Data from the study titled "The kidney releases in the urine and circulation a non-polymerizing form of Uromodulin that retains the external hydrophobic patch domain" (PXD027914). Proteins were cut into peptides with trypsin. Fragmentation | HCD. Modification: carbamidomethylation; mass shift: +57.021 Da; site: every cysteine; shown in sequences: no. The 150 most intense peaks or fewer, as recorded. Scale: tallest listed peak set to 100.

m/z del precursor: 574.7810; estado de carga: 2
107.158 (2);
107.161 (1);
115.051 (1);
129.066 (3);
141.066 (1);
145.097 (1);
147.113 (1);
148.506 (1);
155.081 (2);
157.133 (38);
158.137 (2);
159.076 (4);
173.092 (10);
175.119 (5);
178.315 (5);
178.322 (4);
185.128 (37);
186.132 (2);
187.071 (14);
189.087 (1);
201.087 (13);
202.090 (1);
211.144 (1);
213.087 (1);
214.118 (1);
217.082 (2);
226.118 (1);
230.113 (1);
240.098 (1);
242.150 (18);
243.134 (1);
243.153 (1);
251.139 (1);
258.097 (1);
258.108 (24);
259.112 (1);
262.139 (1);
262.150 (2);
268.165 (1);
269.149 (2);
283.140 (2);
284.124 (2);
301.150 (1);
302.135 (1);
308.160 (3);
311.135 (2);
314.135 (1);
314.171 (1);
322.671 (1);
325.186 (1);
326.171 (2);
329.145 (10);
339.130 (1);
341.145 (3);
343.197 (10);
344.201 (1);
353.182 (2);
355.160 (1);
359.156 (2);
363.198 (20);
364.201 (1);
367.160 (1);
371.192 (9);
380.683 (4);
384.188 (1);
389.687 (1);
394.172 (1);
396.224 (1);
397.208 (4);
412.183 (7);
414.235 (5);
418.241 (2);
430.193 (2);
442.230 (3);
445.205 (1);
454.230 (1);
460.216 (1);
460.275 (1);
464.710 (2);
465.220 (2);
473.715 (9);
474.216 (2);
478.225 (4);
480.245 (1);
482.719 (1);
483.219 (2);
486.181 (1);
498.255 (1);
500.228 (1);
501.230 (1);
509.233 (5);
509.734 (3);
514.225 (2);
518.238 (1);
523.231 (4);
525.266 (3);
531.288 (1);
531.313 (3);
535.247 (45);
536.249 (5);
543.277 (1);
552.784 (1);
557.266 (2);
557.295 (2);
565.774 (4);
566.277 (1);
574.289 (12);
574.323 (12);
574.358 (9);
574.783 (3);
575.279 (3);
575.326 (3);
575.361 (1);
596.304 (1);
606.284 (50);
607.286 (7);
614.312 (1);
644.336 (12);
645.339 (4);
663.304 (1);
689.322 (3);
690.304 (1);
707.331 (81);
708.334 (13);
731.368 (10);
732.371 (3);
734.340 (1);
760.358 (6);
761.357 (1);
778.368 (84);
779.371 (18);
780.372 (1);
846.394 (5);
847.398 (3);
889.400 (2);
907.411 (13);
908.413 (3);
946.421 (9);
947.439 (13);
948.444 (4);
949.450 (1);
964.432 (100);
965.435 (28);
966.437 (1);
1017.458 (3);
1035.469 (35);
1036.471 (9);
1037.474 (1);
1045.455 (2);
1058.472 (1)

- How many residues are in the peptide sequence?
  Its length is 12 residues.

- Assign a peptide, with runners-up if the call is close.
  LAGEATAGDTSR
Confidence: very high, 99%

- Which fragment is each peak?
  129.066 [internal-AG]; 145.097 [internal-AT-28]; 155.081 [internal-AT-18]; 157.133 [a_2]; 158.137 [a_2 M+1]; 159.076 [internal-GE-28]; 173.092 [internal-AT]; 175.119 [y_1]; 185.128 [b_2]; 186.132 [b_2 M+1]; 187.071 [internal-GE]; 189.087 [internal-TS]; 201.087 [internal-EA]; 202.090 [internal-EA M+1]; 217.082 [internal-DT]; 230.113 [internal-TAG]; 240.098 [internal-AGE-18]; 242.150 [b_3]; 243.153 [b_3 M+1]; 258.108 [internal-AGE]; 259.112 [internal-AGE M+1]; 262.150 [y_2]; 284.124 [internal-EAT-18]; 301.150 [internal-ATAG]; 302.135 [internal-EAT]; 329.145 [internal-AGEA]; 343.197 [a_4]; 344.201 [a_4 M+1]; 353.182 [b_4-18]; 359.156 [internal-GEAT]; 363.198 [y_3]; 364.201 [y_3 M+1]; 371.192 [b_4]; 380.683 [y_8-18^2]; 389.687 [y_8^2]; 414.235 [a_5]; 442.230 [b_5]; 445.205 [y_9-18^2]; 460.216 [y_4-18]; 473.715 [y_10-18^2]; 474.216 [y_10-18^2 M+1]; 478.225 [y_4]; 482.719 [y_10^2]; 509.233 [y_11-18^2]; 509.734 [y_11-18^2 M+1]; 518.238 [y_11^2]; 525.266 [b_6-18]; 535.247 [y_5]; 536.249 [y_5 M+1]; 543.277 [b_6]; 565.774 [p-18^2]; 566.277 [p-18^2 M+1]; 574.783 [p^2]; 575.279 [p^2 M+1]; 596.304 [b_7-18]; 606.284 [y_6]; 607.286 [y_6 M+1]; 614.312 [b_7]; 689.322 [y_7-18]; 690.304 [y_7-17]; 707.331 [y_7]; 708.334 [y_7 M+1]; 760.358 [y_8-18]; 761.357 [y_8-18 M+1]; 778.368 [y_8]; 779.371 [y_8 M+1]; 780.372 [y_8 M+2]; 889.400 [y_9-18]; 907.411 [y_9]; 908.413 [y_9 M+1]; 946.421 [y_10-18]; 964.432 [y_10]; 965.435 [y_10 M+1]; 966.437 [y_10 M+2]; 1017.458 [y_11-18]; 1035.469 [y_11]; 1036.471 [y_11 M+1]; 1037.474 [y_11 M+2]

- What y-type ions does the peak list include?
  y1, y2, y3, y4, y5, y6, y7, y8, y9, y10 and y11.

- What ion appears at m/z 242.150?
  m/z 242.150 = b_3; the first 3 residues (LAG), charge 1+.

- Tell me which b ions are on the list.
  b2, b3, b4, b5, b6 and b7.

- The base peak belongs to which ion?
  m/z 964.432 is y_10: the last 10 residues (GEATAGDTSR), charge 1+.